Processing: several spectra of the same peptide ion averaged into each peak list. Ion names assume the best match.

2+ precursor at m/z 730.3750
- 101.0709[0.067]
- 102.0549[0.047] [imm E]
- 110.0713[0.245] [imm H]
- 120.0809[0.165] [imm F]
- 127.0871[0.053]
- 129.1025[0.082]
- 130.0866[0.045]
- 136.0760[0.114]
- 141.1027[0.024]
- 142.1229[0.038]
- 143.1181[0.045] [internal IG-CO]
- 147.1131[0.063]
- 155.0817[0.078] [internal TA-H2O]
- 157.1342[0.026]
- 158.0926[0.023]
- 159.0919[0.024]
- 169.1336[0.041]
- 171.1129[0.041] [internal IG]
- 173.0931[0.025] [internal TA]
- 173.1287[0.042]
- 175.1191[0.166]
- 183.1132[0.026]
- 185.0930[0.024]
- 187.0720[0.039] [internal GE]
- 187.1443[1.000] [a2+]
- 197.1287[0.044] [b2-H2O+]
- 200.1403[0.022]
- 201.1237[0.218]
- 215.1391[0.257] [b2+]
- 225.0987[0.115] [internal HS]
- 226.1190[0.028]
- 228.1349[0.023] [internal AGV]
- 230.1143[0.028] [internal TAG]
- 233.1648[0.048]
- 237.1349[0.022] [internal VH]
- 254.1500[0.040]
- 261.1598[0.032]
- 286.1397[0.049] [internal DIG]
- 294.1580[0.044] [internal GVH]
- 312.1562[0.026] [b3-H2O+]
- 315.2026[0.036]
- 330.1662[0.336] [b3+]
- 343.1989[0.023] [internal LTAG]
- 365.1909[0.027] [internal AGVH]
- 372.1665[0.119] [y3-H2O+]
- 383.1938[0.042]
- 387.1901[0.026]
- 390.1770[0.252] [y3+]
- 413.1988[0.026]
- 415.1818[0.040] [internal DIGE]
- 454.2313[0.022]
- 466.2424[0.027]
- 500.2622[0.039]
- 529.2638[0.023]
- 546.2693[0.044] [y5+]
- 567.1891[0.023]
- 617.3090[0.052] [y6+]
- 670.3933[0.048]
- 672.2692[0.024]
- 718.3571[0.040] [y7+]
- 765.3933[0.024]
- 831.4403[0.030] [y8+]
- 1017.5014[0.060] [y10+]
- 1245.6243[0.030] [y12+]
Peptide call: TIDIGELTAGVHSF
Match confidence: 0.99
Calculated mass: 1458.7355 Da
Matched intensity: 68%
Species: Escherichia coli
Residues the ladder does not order: T1-I2, G5-E6, G10-V11, H12-F14

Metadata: Species sampled: Escherichia coli. Fragmentation | HCD.